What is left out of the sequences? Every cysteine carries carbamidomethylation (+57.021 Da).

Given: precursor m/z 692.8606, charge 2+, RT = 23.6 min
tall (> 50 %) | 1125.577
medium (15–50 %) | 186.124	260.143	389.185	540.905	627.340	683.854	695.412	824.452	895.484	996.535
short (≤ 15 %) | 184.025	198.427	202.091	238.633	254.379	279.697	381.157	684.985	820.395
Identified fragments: 695.41 [y6], 824.45 [y7 +E], 895.48 [y8 +A], 996.54 [y9 +T], 1125.58 [y10 +E], 627.34 [y11^2+ +K], 260.14 [b2 +MK], 389.19 [b3 +E], 683.85 [precursor-18^2+], 186.12 [internal GK]
Hits:
  MKETAESYLGKK (99%)
PTMs: none | Elemental formula: C60H101N15O20S | Monoisotopic mass: 1383.7068 Da | Mass error: -0.1 ppm | Share of listed intensity explained: 73% | Cleavages seen: 6 of 11 | Observed mass: 1383.707 Da | Order taken from the database: S7-K12

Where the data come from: Source organism: Thermochaetoides thermophila. Mitochondrial complex I was purified from the thermophilic fungus Chaetomium thermophilum for a cryo-EM structure study. A single proteomic run checks the protein composition of the purified complex. Sample details: material: purified mitochondrial complex I. Enzyme: trypsin. Acquisition: HCD on Orbitrap Fusion Lumos.